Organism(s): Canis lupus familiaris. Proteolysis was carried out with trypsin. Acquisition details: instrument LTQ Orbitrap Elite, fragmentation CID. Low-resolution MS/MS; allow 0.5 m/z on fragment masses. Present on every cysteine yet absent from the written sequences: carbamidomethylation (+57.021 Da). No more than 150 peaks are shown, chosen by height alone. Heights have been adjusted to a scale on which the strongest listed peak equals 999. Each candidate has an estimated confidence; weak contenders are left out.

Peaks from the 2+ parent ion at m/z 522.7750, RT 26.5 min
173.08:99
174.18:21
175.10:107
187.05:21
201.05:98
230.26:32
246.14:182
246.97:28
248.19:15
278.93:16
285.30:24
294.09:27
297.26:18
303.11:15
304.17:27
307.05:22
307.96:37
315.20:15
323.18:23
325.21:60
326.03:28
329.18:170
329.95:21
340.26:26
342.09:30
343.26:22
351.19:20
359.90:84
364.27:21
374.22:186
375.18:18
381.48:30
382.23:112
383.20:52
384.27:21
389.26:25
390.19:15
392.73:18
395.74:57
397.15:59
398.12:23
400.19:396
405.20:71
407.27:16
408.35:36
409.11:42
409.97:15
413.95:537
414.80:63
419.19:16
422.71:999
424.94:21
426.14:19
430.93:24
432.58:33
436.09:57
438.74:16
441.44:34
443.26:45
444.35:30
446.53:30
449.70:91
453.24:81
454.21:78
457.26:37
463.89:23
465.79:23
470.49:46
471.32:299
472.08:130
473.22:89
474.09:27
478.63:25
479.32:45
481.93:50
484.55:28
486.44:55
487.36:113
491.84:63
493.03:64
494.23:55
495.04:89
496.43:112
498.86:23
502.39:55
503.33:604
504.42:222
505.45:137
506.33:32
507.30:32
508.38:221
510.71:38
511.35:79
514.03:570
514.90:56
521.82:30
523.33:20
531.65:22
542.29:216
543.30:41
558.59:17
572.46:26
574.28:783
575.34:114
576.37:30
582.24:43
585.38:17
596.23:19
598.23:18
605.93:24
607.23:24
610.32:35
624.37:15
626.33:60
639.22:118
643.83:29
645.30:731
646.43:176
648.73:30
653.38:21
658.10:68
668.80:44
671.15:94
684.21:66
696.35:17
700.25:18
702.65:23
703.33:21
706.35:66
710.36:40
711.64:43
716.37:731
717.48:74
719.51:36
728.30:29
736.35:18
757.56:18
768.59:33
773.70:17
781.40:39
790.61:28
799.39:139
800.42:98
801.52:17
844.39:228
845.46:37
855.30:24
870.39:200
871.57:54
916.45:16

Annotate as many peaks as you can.
175.10 is y1; 246.14 is y2; 374.22 is y3; 503.33 is y4; 574.28 is y5; 645.30 is y6; 716.37 is y7; 844.39 is y8; 422.71 is y8 2+; 201.05 is b2; 329.18 is b3; 400.19 is b4; 471.32 is b5; 542.29 is b6; 799.39 is b8; 870.39 is b9; 382.23 is b4-H2O; 453.24 is b5-H2O; 781.40 is b8-H2O; 173.08 is a2; 514.03 is parent-H2O 2+; 375.18 is y3 iso1; 504.42 is y4 iso1; 543.30 is b6 iso1; 575.34 is y5 iso1; 646.43 is y6 iso1; 717.48 is y7 iso1; 845.46 is y8 iso1; 871.57 is b9 iso1

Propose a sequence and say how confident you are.
SLQAAAEQAR
Posterior probability: 0.99

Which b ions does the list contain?
b2, b3, b4, b5, b6, b8 and b9.

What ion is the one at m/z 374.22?
The m/z 374.22 peak is y3, meaning the last 3 residues (QAR), charge 1+.

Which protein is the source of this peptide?
Laminin subunit beta-3 (LAMB3, A0A8C0SZC7), residues 961 to 970.

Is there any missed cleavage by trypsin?
No missed sites.